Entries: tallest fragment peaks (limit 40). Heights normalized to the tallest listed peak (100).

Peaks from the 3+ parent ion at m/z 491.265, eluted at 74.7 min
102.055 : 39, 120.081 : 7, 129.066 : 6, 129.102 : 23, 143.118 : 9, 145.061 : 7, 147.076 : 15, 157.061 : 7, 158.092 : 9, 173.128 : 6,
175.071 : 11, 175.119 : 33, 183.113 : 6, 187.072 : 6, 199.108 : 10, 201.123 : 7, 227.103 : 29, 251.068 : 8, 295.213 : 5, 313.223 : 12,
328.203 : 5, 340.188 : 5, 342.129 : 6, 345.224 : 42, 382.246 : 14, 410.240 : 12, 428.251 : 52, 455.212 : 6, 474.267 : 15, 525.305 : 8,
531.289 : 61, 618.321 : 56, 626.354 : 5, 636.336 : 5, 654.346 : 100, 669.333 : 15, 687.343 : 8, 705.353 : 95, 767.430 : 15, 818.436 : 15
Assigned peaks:
175.12  y1
345.22  y3
474.27  y4
531.29  y5
618.32  y6
705.35  y7
818.44  y8
313.22  b3
428.25  b4
525.31  b5
654.35  b6
767.43  b7
158.09  y1-NH3
687.34  y7-H2O
183.11  b2-NH3
295.21  b3-H2O
410.24  b4-H2O
636.34  b6-H2O
626.35  a6
145.06  internal-SG
147.08  internal-SS-CO
157.06  internal-SS-H2O
173.13  internal-IS-CO
175.07  internal-SS
187.07  internal-GE
199.11  internal-PE-CO
201.12  internal-IS
227.10  internal-PE
340.19  internal-PEI
342.13  internal-DPE
455.21  internal-LDPE
102.06  imm. E
Peptide: KALDPEISSGEGLR
Probability correct: 99%
Modified residues: none; Chemical formula: C62H106N18O23; Calculated mass: 1470.7678 Da; Share of listed intensity explained: 89%; Bond coverage: 10 of 13; Source protein: Desmocollin-1 (DSC1, Q08554); Protein positions: 494-507; Taxon: Homo sapiens; Observed mass: 1470.773 Da; Order not shown by the fragments: K1-L3, G12-L13

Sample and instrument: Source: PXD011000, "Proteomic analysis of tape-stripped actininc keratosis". Taxon: Homo sapiens. The study evaluates tape stripping of the stratum corneum as a non-invasive way to profile the skin proteome in actinic keratosis. Tape strips from lesional and normal skin of five patients were analysed by label-free LC-MS/MS, each in two technical replicate injections. Sample details: material: skin stratum corneum (tape strip); clinical group: actinic keratosis lesion. Proteins were cut into peptides with trypsin. How were the spectra acquired? On Q Exactive, using HCD.